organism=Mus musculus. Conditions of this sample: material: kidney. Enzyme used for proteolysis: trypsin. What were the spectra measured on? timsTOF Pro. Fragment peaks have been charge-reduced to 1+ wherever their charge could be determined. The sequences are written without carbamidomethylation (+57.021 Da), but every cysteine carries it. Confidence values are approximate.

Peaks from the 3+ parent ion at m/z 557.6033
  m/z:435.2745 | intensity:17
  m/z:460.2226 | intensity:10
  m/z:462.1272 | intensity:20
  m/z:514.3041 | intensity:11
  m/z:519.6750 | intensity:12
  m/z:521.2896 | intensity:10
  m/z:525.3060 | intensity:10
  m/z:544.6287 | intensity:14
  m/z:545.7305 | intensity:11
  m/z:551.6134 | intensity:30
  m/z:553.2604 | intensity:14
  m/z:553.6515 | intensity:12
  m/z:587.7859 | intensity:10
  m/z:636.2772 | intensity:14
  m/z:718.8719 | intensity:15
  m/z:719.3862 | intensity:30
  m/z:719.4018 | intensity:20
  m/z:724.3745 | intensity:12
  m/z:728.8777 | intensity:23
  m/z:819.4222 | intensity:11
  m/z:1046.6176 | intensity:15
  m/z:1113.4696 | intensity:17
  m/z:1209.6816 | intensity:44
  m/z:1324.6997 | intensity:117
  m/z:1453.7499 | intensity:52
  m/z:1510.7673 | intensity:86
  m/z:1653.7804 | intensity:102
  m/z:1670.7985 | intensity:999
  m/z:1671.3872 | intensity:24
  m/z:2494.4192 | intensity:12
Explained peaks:
435.2745,y3
462.1272,b4
718.8719,y10-17^2
719.4018,y5
1046.6176,y7
1209.6816,y8
1324.6997,y9
1453.7499,y10
1510.7673,y11
1670.7985,precursor
Peptide matches:
* CGEDYK[hydroxyisobutyryl]LHFIFR (0.90)
Chemical formula: C77H111N19O21S; Share of listed intensity explained: 78%; Bond coverage: 7 of 11; Taxon: Mus musculus; Measured neutral mass: 1669.788 Da; Residues the ladder does not order: K6-L7, H8-F9, I10-R12